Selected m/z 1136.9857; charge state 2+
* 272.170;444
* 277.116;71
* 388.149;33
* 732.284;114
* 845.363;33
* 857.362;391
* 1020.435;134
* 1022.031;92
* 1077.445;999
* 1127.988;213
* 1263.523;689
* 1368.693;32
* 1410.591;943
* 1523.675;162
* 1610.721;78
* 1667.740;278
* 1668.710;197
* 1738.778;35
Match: EFEEAGSIFWGYGGSSC[Carbamidomethyl]HPR, firm, 99%
Modifications: carbamidomethylation on C17 | Elemental formula: C101H137N27O32S | Calculated mass: 2271.9644 Da | Precursor mass error: -3.3 ppm | Matched intensity: 89% | Cleavages seen: 11 of 19 | Organism: Pseudomonas putida | Observed mass: 2271.957 Da | Residues the ladder does not order: E1-F2, G13-H18, P19-R20
Fragment matches: y2 272.170; y8 857.362; y9 1020.435; y10 1077.445; y11 1263.523; y12 1410.591; y13 1523.675; y14 1610.721; y15 1667.740; y16 1738.778; b2 277.116; b3-H2O 388.149; b7-H2O 732.284; b8-H2O 845.363

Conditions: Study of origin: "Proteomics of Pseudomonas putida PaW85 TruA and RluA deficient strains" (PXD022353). Biological source: Pseudomonas putida KT2440. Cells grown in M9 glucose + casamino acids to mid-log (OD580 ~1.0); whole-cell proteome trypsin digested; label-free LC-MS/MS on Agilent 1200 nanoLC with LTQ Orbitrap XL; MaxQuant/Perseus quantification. Proteolysis: trypsin. Instrument used: LTQ Orbitrap XL.